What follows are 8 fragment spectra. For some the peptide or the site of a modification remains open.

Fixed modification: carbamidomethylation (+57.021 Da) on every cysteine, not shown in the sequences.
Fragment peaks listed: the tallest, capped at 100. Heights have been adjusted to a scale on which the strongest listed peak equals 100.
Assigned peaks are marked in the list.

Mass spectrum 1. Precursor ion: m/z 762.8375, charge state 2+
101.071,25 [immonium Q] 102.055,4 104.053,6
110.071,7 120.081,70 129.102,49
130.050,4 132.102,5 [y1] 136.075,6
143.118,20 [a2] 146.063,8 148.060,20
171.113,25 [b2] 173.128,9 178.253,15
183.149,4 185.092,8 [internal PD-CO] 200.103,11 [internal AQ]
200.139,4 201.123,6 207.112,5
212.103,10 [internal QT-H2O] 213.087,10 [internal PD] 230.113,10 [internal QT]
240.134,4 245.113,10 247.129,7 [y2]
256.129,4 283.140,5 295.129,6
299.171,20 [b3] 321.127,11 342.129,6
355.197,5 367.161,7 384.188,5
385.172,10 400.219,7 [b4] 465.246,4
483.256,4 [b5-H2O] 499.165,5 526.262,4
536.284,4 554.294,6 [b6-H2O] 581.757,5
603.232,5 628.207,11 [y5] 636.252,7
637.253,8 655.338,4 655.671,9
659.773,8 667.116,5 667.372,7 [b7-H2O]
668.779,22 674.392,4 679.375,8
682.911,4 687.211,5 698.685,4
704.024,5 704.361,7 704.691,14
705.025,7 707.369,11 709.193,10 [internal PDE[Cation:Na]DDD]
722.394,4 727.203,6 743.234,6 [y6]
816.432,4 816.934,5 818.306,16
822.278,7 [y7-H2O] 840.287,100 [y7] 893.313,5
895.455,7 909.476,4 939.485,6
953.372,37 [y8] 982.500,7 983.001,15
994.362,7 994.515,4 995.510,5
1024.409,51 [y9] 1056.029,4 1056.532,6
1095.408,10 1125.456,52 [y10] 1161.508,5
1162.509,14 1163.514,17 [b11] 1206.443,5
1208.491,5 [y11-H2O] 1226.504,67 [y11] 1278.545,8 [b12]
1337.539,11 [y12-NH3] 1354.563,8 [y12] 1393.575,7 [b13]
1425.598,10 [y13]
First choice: VAQTTALPDEDDDL with a sodium ion in place of a proton (+21.982 Da); the site is not settled
Match confidence: good, 90%
Alternative assignments: none
Protein match: GTP-binding nuclear protein Ran (RAN, P62826)
Location: 203-216

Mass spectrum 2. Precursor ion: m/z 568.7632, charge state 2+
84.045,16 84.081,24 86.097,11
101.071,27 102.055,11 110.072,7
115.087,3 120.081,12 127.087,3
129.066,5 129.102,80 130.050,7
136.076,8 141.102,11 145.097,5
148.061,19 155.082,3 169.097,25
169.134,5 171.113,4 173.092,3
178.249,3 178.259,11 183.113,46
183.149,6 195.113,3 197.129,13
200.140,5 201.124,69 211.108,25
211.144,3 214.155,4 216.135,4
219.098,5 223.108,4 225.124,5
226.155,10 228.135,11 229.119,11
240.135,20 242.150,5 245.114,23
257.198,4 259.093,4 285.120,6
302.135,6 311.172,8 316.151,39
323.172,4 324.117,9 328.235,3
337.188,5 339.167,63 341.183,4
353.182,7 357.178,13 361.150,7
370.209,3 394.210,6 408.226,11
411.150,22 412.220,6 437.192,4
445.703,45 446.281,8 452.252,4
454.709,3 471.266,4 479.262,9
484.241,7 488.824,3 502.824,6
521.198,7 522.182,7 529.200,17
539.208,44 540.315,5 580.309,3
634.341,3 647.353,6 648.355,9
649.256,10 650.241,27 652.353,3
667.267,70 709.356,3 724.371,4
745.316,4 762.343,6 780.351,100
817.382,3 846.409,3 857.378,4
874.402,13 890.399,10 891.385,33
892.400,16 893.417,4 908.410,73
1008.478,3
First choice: none found

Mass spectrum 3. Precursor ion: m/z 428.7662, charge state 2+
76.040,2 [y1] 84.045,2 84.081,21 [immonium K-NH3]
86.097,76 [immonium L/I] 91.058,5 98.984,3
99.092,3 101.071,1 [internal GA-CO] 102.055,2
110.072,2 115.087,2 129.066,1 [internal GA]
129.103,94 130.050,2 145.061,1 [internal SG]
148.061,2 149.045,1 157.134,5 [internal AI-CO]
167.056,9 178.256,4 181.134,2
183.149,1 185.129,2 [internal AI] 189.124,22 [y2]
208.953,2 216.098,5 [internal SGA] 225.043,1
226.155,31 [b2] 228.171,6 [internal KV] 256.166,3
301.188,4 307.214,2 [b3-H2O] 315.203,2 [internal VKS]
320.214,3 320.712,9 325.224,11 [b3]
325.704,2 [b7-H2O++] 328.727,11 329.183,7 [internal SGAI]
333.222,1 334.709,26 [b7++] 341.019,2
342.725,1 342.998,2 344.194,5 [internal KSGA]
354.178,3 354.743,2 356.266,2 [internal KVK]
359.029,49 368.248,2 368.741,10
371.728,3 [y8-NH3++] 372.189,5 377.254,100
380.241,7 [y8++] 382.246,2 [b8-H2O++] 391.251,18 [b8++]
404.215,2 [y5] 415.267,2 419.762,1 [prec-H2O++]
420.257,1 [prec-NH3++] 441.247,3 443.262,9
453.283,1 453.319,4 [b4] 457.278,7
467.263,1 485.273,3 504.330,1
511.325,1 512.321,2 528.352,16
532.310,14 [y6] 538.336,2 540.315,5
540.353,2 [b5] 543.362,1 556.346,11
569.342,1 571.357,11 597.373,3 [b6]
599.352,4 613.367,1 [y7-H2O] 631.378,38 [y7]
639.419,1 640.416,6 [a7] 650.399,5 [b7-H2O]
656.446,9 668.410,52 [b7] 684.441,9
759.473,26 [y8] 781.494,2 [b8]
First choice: PKVKSGAIG
Match confidence: firm, 99%
Alternative assignments: none
Backbone bonds with an ion: 8 of 8
Protein match: Dimethyladenosine transferase (DIMT1, Q9UNQ2)
Location: 2-10

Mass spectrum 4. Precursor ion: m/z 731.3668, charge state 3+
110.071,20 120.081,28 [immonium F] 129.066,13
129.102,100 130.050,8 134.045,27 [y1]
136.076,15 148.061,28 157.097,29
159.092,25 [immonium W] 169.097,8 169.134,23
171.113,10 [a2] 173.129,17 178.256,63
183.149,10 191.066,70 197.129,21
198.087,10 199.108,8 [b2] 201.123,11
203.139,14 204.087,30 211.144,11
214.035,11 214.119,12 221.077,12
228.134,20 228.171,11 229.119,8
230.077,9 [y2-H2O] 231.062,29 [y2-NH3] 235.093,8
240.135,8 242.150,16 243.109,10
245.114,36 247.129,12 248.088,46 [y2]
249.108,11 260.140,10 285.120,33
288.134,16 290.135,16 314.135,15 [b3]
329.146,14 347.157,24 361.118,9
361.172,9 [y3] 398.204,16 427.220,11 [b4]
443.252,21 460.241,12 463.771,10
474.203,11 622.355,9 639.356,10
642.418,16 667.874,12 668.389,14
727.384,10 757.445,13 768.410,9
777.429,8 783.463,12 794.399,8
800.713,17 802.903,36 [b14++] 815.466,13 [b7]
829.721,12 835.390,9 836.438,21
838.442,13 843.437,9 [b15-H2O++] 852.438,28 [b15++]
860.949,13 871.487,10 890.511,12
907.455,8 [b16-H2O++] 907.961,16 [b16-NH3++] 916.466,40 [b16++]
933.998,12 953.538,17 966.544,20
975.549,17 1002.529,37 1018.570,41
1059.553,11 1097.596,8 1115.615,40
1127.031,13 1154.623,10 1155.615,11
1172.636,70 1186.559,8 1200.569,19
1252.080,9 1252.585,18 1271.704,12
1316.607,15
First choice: TPDIKLFGKWSTDDVQIND
Match confidence: firm, 99%
Alternative assignments: none
Backbone bonds with an ion: 9 of 18
Protein match: Small ribosomal subunit protein uS7 (RPS5, P46782)
Location: 14-32

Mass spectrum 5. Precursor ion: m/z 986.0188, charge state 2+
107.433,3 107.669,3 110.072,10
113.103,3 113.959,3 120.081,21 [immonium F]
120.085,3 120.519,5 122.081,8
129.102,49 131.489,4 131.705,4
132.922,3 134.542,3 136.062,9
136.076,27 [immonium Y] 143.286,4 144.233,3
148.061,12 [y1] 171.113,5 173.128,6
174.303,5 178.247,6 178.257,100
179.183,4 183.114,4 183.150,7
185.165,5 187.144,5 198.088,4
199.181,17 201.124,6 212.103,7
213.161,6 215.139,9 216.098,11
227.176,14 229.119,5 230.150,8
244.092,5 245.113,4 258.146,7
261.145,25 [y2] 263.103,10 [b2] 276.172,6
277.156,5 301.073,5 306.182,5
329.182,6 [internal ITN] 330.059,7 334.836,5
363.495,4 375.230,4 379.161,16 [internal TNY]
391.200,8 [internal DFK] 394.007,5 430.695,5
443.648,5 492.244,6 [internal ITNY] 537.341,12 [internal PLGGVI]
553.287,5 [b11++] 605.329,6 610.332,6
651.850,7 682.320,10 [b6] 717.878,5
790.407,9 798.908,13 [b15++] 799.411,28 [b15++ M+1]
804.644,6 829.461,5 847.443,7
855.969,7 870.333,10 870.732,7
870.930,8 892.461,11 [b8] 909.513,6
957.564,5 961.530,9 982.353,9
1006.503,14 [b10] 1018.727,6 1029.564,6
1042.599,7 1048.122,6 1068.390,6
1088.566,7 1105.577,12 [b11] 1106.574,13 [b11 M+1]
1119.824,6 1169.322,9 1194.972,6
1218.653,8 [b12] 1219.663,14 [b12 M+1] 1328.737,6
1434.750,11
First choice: FDFKGSPLGGVITNYLLE picked at isotope +1
Match confidence: firm, 99%
Alternative assignments: none
Backbone bonds with an ion: 9 of 17
Protein match: Unconventional myosin-Ia (MYO1A, Q9UBC5)
Location: 167-184

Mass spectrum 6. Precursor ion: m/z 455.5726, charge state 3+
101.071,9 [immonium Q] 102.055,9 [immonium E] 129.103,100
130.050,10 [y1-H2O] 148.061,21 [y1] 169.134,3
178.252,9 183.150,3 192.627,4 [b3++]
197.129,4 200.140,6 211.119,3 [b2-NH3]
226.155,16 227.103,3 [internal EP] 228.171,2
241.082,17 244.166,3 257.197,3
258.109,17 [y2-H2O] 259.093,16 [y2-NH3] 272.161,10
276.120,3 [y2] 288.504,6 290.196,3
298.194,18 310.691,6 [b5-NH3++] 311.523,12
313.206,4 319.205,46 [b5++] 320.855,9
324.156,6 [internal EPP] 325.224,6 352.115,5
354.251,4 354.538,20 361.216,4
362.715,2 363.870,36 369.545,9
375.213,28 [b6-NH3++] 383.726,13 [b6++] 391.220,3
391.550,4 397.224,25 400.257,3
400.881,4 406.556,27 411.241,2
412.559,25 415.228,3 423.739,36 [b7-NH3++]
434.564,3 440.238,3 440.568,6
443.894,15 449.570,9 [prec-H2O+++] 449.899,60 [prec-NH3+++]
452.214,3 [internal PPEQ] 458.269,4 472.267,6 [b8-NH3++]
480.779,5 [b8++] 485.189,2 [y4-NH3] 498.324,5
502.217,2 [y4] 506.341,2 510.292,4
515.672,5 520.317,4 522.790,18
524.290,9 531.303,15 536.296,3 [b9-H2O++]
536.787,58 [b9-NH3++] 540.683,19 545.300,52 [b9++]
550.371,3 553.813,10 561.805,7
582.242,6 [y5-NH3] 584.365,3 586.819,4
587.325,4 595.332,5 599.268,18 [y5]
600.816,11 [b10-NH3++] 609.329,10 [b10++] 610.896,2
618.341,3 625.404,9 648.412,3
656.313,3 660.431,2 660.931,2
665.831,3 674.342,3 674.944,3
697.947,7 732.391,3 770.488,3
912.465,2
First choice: ARRPREPPEQE
Match confidence: firm, 99%
Alternative assignments: none
Backbone bonds with an ion: 7 of 10
Protein match: Retinitis pigmentosa 9 protein (RP9, Q8TA86)
Location: 15-25

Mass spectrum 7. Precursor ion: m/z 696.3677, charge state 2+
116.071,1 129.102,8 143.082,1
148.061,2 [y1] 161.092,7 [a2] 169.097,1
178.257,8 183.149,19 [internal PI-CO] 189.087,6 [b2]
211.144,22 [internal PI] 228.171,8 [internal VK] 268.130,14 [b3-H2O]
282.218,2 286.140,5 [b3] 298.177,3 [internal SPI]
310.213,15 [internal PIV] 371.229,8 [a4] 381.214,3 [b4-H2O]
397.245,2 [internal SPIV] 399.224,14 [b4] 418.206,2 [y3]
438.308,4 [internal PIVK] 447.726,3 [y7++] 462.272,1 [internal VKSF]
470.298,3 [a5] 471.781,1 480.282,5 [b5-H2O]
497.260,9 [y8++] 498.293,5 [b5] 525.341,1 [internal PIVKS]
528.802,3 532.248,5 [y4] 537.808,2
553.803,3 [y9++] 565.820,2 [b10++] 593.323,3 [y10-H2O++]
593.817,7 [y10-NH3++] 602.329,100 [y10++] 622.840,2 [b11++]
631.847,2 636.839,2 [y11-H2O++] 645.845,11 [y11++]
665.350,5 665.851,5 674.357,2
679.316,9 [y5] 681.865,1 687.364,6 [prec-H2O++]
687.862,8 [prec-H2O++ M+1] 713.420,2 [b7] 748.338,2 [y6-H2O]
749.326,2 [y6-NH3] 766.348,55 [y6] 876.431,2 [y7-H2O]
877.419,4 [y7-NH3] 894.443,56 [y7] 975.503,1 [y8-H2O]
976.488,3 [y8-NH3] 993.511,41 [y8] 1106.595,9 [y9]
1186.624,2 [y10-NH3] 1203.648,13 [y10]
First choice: TSPIVKSFNRNE
Match confidence: firm, 99%
Alternative assignments: none
Backbone bonds with an ion: 11 of 11

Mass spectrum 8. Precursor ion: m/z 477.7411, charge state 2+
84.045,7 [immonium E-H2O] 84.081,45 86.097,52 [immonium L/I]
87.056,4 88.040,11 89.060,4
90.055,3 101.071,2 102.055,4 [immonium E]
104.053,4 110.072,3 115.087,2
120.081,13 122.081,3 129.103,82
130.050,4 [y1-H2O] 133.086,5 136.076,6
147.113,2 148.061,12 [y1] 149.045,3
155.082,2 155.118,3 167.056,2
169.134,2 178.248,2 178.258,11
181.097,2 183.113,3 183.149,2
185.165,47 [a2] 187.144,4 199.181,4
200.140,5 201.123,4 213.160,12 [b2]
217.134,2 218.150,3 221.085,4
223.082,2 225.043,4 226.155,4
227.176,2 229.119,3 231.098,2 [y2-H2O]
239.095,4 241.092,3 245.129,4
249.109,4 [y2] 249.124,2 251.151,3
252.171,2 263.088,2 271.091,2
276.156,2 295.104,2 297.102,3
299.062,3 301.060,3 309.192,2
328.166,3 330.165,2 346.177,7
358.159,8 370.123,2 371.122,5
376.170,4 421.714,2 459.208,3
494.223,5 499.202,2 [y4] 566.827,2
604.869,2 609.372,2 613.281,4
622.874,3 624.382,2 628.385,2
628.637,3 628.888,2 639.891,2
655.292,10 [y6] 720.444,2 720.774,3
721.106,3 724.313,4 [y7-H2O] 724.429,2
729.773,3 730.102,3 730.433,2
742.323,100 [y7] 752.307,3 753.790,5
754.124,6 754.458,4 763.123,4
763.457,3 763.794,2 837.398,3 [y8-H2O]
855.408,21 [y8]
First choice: VLSGVLDTE with a sodium ion in place of a proton (+21.982 Da) (unlocalised)
Match confidence: good, 90%
Alternative assignments: none
Protein match: Protein SON (SON, P18583)
Location: 68-76

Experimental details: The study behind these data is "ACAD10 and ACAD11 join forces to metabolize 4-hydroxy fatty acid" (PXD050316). The analysed material came from Homo sapiens. The study examines how ACAD10 and ACAD11 metabolize 4-hydroxy fatty acids and how ACAD10 is internally cleaved during maturation. This dataset contains proteomic analysis of HA-tagged ACAD10 pulled down from HepG2 cells, used to map the internal cleavage site of ACAD10 by searching with trypsin or GluC (semi-specific) digestion settings. Sample conditions: material: cell lysate affinity pull-down; extract: anti-HA pull-down. The digestion used Glu-C. Mass spectrometer: Orbitrap Fusion Lumos. Fragmentation method: HCD.